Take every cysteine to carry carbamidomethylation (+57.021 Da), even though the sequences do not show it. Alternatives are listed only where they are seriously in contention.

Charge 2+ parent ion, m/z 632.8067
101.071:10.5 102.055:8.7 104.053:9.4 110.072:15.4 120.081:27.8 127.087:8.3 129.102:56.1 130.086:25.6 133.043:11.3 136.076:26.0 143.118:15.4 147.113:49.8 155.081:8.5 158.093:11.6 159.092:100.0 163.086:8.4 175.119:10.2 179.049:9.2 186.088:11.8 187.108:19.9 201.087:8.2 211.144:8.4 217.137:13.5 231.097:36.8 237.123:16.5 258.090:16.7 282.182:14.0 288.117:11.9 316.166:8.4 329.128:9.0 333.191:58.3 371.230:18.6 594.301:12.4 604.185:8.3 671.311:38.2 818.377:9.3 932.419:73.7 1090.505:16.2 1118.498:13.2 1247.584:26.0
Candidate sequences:
1) NAVRDDFNWK	0.99
PTMs: none
Theoretical neutral mass: 1263.5996 Da
Precursor error: -0.6 ppm
Share of listed intensity explained: 59%
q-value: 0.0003
Source protein: MAM domain-containing protein (NEMVEDRAFT_v1g199073, A7RM00)
Location: 409-418
Residues whose order the peaks leave open: N1-A2, V3-D6
Marked peaks:
* 120.08 = imm. F
* 129.10 = y1-H2O
* 130.09 = y1-NH3
* 147.11 = y1
* 158.09 = a2
* 159.09 = imm. W
* 186.09 = b2
* 316.17 = y2-NH3
* 333.19 = y2
* 594.30 = y4
* 671.31 = b6
* 818.38 = b7
* 932.42 = b8
* 1090.51 = a9
* 1118.50 = b9

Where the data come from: The sample originates from Nematostella vectensis. Protein digestion was performed with trypsin. Instrument | Q Exactive. Charge deconvolution was applied to those fragments whose charge was readable.